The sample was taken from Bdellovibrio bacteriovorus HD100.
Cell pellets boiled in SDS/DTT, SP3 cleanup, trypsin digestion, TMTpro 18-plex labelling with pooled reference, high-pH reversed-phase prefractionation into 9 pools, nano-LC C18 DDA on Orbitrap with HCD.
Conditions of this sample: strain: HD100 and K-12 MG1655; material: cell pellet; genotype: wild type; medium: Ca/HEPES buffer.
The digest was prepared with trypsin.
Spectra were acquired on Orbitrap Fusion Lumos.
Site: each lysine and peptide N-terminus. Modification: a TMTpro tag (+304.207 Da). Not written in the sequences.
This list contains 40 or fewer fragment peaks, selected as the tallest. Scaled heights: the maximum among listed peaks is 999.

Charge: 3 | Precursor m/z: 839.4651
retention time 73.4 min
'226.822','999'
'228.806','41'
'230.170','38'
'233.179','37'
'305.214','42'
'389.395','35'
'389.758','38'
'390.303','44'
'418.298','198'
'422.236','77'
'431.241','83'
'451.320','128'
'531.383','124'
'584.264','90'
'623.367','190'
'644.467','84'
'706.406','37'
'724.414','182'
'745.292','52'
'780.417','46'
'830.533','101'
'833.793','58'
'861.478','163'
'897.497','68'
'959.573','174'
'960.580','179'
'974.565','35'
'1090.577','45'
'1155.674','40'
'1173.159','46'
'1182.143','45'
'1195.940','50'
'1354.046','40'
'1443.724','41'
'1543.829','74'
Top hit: ILLADEPSGNLDIHTGDK - 99%
PTMs: only the fixed ones
Theoretical neutral mass: 2515.3779 Da
From protein: ABC-type transporter, ATP-binding protein (Bd0341, Q6MQW2)
Position in protein: 161-178
Neutral mass: 2515.373 Da
Order not shown by the fragments: A4-D5, P7-D12, G16-D17
Assigned peaks:
418.298 → b1
623.367 → y3
724.414 → y4
960.580 → b6 M+1
959.573 → b6
861.478 → y5
451.320 → y1
531.383 → b2
830.533 → b5
584.264 → int PSGNLD
644.467 → b3
431.241 → y5^2
422.236 → y5-H2O^2
833.793 → precursor-NH3^3
390.303 → a1
305.214 → tag ion
706.406 → y4-H2O
974.565 → y6